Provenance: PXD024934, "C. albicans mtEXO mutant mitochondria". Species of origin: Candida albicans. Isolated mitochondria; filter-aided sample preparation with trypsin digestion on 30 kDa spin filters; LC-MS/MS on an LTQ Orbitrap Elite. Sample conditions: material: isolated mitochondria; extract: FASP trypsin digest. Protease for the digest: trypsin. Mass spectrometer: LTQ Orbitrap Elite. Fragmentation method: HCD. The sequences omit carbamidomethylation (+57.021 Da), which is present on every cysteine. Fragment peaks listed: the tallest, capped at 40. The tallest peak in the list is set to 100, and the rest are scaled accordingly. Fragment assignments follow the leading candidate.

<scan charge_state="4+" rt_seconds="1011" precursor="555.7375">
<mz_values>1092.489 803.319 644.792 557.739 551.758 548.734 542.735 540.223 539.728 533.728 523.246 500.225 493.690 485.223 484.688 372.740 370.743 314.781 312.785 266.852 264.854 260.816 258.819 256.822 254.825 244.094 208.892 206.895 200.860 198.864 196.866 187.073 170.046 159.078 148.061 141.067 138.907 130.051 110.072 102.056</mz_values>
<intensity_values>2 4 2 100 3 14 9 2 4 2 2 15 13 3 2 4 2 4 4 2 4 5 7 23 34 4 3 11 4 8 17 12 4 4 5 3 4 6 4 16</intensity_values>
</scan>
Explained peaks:
y1	148.061
y7	803.319
b10²⁺	523.246
b11²⁺	551.758
b13²⁺	644.792
y1-H2O	130.051
imm. E	102.056
imm. H	110.072
Ranked matches:
#1 KKTEGEGEGEGEGESSSHQEE | fairly confident, 90%
Modified residues: none
Formula: C86H134N26O43
Mass error: +5.0 ppm
Intensity explained: 11%
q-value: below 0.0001
Source protein: Single-stranded DNA-binding protein (RIM1, Q5AA01)
Protein's organism: Candida albicans
Measured neutral mass: 2218.921 Da